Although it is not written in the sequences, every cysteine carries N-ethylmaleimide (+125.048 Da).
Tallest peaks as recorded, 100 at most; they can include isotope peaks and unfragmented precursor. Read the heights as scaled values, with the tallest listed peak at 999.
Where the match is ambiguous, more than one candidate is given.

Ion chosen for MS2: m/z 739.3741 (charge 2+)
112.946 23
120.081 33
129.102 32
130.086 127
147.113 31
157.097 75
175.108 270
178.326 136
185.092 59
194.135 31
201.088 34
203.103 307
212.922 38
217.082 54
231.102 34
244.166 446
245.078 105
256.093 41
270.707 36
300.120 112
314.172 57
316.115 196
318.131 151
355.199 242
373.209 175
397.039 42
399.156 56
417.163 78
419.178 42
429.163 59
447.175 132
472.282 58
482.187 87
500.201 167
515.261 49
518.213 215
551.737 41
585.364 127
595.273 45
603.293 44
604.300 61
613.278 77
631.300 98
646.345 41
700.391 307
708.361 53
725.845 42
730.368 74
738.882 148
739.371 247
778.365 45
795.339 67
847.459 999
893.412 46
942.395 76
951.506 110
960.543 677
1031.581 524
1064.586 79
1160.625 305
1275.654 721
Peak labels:
147.11  y1
244.17  y2
373.21  y3
472.28  y4
585.36  y5
700.39  y6
847.46  y7
960.54  y8
1031.58  y9
1160.63  y10
1275.65  y11
203.10  b2
318.13  b3
447.18  b4
518.21  b5
631.30  b6
778.37  b7
129.10  y1-H2O
130.09  y1-NH3
355.20  y3-H2O
185.09  b2-H2O
300.12  b3-H2O
429.16  b4-H2O
500.20  b5-H2O
175.11  a2
419.18  a4
730.37  p-H2O^2
201.09  internal EA
217.08  internal TD
245.08  internal DE
314.17  internal EAI
316.12  internal DEA
417.16  internal TDEA
120.08  F immonium
Shortlist:
#1 TTDEAIFDLVEPK: 99%
PTMs: none
Mass error: -0.8 ppm
Intensity explained: 79%
Bond coverage: 11 of 12
Neutral mass: 1476.734 Da
Order not fixed by the main ion series: none

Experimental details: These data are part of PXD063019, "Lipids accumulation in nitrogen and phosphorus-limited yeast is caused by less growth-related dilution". Species listed for the study: Yarrowia lipolytica and Rhodotorula toruloides. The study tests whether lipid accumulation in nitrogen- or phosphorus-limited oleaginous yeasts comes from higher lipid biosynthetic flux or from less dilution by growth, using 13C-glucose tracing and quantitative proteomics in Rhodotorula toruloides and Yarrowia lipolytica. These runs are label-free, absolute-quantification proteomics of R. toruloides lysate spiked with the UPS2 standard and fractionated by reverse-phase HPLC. Experimental condition: strain: IFO0880; material: cells; method: label-free data-dependent acquisition, Orbitrap Fusion Lumos. Protease for the digest: trypsin. Precursors were fragmented using HCD.